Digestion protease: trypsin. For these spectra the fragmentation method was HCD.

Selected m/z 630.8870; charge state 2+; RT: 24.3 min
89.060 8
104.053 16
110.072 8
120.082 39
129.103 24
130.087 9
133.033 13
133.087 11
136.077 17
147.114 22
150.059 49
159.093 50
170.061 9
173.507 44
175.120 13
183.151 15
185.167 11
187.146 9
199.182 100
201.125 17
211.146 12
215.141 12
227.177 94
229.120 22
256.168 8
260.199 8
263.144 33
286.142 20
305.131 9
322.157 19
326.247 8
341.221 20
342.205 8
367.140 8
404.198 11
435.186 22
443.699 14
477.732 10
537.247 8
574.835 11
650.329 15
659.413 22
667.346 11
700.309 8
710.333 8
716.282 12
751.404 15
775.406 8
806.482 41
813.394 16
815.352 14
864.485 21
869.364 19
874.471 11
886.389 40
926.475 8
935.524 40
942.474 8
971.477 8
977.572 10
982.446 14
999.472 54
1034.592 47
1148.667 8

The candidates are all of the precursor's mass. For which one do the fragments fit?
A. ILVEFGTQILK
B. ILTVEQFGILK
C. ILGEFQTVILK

ILVEFGTQILK (A). b and y ions that find a matching peak: 8 for A, 4 for B and 5 for C.

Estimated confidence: secure
Peak identities: 147.114 y1 +K | 260.199 y2 +L | 659.413 y6 | 806.482 y7 +F | 935.524 y8 +E | 1034.592 y9 +V | 227.177 b2 +IL | 326.247 b3 +V | 129.103 y1-H2O | 130.087 y1-NH3 | 199.182 a2 | 342.205 LVE internal | 120.082 imm F